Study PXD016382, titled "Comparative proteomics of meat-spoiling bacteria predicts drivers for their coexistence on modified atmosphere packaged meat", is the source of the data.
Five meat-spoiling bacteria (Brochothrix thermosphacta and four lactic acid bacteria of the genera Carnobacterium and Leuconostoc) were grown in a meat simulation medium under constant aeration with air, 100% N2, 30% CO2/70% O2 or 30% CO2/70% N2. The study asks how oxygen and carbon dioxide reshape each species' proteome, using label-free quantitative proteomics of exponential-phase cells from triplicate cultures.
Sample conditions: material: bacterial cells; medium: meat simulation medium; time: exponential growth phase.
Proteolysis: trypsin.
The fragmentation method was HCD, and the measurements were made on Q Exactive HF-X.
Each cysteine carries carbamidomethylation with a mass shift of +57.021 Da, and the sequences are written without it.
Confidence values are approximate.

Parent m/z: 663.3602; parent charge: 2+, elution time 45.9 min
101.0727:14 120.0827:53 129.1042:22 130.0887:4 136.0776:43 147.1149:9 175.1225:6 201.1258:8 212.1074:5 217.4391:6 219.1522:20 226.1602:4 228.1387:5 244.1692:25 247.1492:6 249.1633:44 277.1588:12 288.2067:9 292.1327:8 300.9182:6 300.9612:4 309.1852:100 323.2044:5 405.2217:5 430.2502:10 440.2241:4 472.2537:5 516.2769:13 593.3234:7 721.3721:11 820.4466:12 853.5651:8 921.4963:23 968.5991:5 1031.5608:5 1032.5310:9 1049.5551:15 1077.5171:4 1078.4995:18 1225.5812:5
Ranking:
1) LYQTVQYWPK, probability 99%
Theoretical neutral mass: 1324.6816 Da
Error: +18.3 ppm
Bond coverage: 7 of 9
Measured neutral mass: 1324.706 Da
Identified fragments: immonium Q at 101.0727, y1-H2O at 129.1042, y1-NH3 at 130.0887, immonium Y at 136.0776, y1 at 147.1149, y2-H2O at 226.1602, y2 at 244.1692, a2 at 249.1633, b2 at 277.1588, b3 at 405.2217, y3 at 430.2502, y8-H2O^2 at 516.2769, y5 at 721.3721, y6 at 820.4466, y7 at 921.4963, y8-NH3 at 1032.5310, y8 at 1049.5551